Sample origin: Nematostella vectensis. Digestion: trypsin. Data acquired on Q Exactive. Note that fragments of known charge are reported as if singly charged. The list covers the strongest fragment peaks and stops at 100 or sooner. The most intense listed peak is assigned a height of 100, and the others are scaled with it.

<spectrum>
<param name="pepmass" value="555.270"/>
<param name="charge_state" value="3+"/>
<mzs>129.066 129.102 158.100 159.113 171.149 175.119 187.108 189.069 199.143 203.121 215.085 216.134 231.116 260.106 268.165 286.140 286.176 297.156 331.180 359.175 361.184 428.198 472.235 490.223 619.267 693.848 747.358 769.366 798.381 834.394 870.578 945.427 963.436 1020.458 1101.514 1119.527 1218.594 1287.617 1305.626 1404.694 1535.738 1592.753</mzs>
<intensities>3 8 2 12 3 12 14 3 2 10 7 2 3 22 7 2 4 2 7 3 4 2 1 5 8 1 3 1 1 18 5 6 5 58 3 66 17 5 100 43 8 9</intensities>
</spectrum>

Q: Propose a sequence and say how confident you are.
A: AGMVSVVGESKEEADR
Probability correct: 99%
Alternative assignments: none

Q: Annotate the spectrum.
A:
129.07  b2
159.11  int. VS-CO
171.15  int. VV-CO
175.12  y1
187.11  int. VS
189.07  int. GM
199.14  int. VV
203.12  int. MV-CO
216.13  int. SK
231.12  int. MV
260.11  b3
268.17  int. VSV-H2O
286.14  int. VGE
286.18  int. VSV
331.18  a4
359.18  b4
361.18  y3
428.20  b5-H2O
490.22  y4
619.27  y5
693.85  y13-H2O²⁺
747.36  y6
834.39  y7
945.43  y8-H2O
963.44  y8
1020.46  y9
1101.51  y10-H2O
1119.53  y10
1218.59  y11
1287.62  y12-H2O
1305.63  y12
1404.69  y13
1535.74  y14
1592.75  y15

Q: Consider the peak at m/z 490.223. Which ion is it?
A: For m/z 490.223, the assignment is y4: the last 4 residues (EADR), charge 1+.

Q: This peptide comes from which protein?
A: Aspartate aminotransferase (NEMVEDRAFT_v1g86861, A7RMR5), residues 263 to 278.